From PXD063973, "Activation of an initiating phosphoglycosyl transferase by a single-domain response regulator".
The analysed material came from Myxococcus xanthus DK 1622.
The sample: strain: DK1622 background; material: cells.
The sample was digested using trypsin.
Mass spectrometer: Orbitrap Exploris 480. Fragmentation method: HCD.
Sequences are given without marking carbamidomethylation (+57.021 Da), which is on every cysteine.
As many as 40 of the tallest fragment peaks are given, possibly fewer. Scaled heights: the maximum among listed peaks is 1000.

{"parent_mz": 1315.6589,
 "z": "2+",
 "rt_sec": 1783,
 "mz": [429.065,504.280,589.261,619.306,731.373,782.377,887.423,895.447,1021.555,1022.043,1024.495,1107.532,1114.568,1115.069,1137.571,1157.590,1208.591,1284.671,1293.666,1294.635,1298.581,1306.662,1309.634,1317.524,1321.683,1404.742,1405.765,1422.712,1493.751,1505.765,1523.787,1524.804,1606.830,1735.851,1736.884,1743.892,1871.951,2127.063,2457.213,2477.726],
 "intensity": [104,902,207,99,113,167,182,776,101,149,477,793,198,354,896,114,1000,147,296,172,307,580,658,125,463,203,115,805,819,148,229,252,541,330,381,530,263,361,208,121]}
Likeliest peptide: [Gln->pyro-Glu]-QYKGEGIQHLALTTPDIYDTVER
Conf.: firm, 99%
Chemical formula: C117H180N30O39; Protein: 4-hydroxyphenylpyruvate dioxygenase (hppD, Q1D8M0); Organism: Myxococcus xanthus; Stretches of unproven order: Q1-E5, G6-I7, P15-D16, V21-R23
Fragment annotation: y4 (504.280), y5 (619.306), y6 (782.377), y7 (895.447), y9 (1107.532), y11 (1309.634), y13 (1493.751), y14 (1606.830), y15 (1743.892), y16 (1871.951), b5 (589.261), b8 (887.423), b9 (1024.495), b10 (1137.571), b11 (1208.591), b12 (1321.683), b13 (1422.712), b14 (1523.787), b16 (1735.851), b19 (2127.063), b20++ (1114.568), b13-H2O (1404.742), b14-H2O (1505.765), precursor-H2O++ (1306.662), b20++ isotope (1115.069)